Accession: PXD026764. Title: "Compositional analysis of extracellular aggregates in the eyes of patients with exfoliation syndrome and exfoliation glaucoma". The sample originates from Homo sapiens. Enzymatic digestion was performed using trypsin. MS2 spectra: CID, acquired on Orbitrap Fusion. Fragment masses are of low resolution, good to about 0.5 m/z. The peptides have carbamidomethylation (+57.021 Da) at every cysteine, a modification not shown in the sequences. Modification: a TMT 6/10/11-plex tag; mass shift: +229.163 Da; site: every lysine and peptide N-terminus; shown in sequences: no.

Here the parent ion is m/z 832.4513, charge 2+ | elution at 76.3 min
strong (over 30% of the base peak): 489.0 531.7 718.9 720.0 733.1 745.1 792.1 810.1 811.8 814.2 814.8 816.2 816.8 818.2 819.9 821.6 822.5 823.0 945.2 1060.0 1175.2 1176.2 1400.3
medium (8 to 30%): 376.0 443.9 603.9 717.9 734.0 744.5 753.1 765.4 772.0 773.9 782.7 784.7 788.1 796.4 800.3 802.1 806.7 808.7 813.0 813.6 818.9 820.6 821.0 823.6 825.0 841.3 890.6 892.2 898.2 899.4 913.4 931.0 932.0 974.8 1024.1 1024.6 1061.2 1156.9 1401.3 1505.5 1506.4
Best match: N[Deamidated]MQDLVEDLK - 45%; alternatively NMQ[Deamidated]DLVEDLK - 30%
Same sequence; the site is what is uncertain.
Precursor neutral mass: 1662.888 Da
Labelled peaks under the best match: 376.0 = y1 | 489.0 = y2 | 603.9 = b3 | 718.9 = b4 | 720.0 = b4 13C | 733.1 = y4 | 734.0 = y4 13C | 823.0 = prec-H2O++ | 931.0 = b6 | 945.2 = y6 | 1175.2 = b8 | 1176.2 = b8 13C